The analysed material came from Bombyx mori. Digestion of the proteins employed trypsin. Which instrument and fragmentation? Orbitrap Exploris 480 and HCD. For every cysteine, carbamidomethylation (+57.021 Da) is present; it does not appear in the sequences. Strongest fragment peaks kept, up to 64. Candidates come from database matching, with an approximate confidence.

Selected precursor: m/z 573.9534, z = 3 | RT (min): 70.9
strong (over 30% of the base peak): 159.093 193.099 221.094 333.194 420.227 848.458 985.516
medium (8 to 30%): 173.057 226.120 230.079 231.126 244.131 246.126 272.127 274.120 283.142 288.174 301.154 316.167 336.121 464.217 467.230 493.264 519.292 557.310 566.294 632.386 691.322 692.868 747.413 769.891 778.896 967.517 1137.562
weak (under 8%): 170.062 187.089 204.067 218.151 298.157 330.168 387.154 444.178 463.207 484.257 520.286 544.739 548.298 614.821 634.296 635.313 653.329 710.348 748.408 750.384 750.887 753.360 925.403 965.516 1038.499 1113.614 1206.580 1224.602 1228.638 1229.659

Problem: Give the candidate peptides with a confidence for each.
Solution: YGDGVDKHTDLVSWK
Estimated confidence: 0.99
Close rivals: none

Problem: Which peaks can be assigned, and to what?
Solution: imm. W (159.093) | y3 (420.227) | y2 (333.194) | b2 (221.094) | a2 (193.099) | y8 (985.516) | y7 (848.458) | int DK (244.131) | y14++ (778.896) | y5 (632.386) | int SW-CO (246.126) | y4 (519.292) | y6 (747.413) | int SW (274.120) | b3 (336.121) | y12++ (692.868) | y2-NH3 (316.167) | int DGV (272.127) | int GDG (230.079) | int HTDL (467.230) | y8++ (493.264) | int GD (173.057) | y9++ (557.310) | y14-H2O++ (769.891) | y10 (1228.638) | b10++ (544.739) | y13++ 13C (750.887) | y9 (1113.614) | y10++ (614.821) | int TDL (330.168) | y13++ (750.384) | y8-H2O++ (484.257) | int DGVD (387.154)

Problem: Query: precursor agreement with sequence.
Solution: We calculate m/z 573.9494, so the error is +7.0 ppm.